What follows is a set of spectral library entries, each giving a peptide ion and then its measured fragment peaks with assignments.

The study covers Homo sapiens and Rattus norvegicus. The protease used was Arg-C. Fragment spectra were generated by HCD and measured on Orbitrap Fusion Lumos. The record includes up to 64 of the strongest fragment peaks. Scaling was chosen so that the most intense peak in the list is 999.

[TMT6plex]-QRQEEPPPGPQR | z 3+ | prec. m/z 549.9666
BEGIN PEAKS
946.622;220
749.433;218
748.403;839 "y(7)"
746.371;250
651.373;330
625.356;198 "b(3)-NH3"
624.831;218 "b(9)^2+"
554.301;400 "y(5)"
525.082;305
517.274;187
499.271;480 "b(6)^2+"
497.304;162 "b(2)-NH3"
457.287;313
450.741;564 "b(5)^2+"
436.748;479
419.887;201
386.219;260 "b(4)^2+"
381.995;860
381.747;999
381.492;303
380.997;401
287.301;136
244.580;155
230.168;186
182.308;126
178.280;192
175.119;362 "y(1)"
145.690;131
143.436;116
134.406;101
END PEAKS
Est. probability: 99%

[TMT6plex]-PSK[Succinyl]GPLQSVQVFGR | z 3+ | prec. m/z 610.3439
BEGIN PEAKS
1188.646;82
1187.660;210 "y(11)"
920.503;348 "y(8)"
909.498;160
903.486;113 "y(8)-NH3"
881.571;108
792.443;573 "y(7)"
772.988;91
706.429;81
705.411;256 "y(6)"
700.387;145
699.396;498 "b(4)"
685.454;86
682.703;103
648.442;78
642.367;352 "b(3)"
630.680;75
614.378;164 "a(3)"
606.343;451 "y(5)"
604.353;83
600.375;93
599.371;63
594.862;66
594.602;78
594.344;102
589.306;82 "y(5)-NH3"
587.364;70
586.372;80
542.350;73
530.327;73
478.278;148 "y(4)"
427.288;194
418.999;91
386.253;78 "a(2)"
379.210;122 "y(3)"
373.079;75
356.069;102
355.071;569
350.198;78 "b(4)^2+"
329.246;64
315.170;116 "internal-QSV"
312.681;113 "b(3)-H2O^2+"
299.061;152
285.010;120
267.100;170
248.180;113
239.095;180
232.140;96 "y(2)"
231.170;65
230.170;999 "intact tag"
228.135;93 "internal-VQ"
215.113;63 "y(2)-NH3"
198.078;157
186.152;94
183.149;118
178.270;87
175.118;140 "y(1)"
173.150;61
170.082;221
158.092;71 "y(1)-NH3"
155.126;82
155.081;89 "internal-GP"
120.080;71 "immonium F"
110.071;159
END PEAKS
Est. probability: 90%

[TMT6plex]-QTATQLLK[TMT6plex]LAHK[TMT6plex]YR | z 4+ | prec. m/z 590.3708
BEGIN PEAKS
1025.619;163
1001.625;109
915.103;81
872.497;133 "b(6)"
832.505;142 "y(4)"
800.522;114 "y(9)^2+"
769.393;95
759.418;204 "b(5)"
744.497;118
735.458;838 "y(8)-NH3^2+"
735.146;77
734.792;139
729.779;172
729.445;115
706.021;81
703.770;75
699.661;83
678.398;113
672.419;126
671.930;87 "b(8)^2+"
668.088;139
648.418;70
634.206;81
631.363;111 "b(4)"
613.369;68
607.907;64
600.390;72
586.363;189 "prec-NH3^4+ 13C"
586.118;288 "prec-NH3^4+"
584.336;78
579.615;75
579.354;93
573.116;90
530.313;194 "b(3)"
515.301;72
487.306;104
459.283;177 "b(2)"
416.237;114
386.262;113
358.227;118 "b(1)"
273.213;63
247.196;97
230.170;999 "intact tag"
230.121;64
209.354;49
204.110;68
186.154;120
178.267;59
175.118;295 "y(1)"
173.148;147
173.085;61
159.125;51
155.126;197
145.099;47
144.262;43
142.124;64
139.963;41
136.075;76 "immonium Y"
112.087;48 "immonium R-NH3"
110.071;123 "immonium H"
END PEAKS
Est. probability: 99%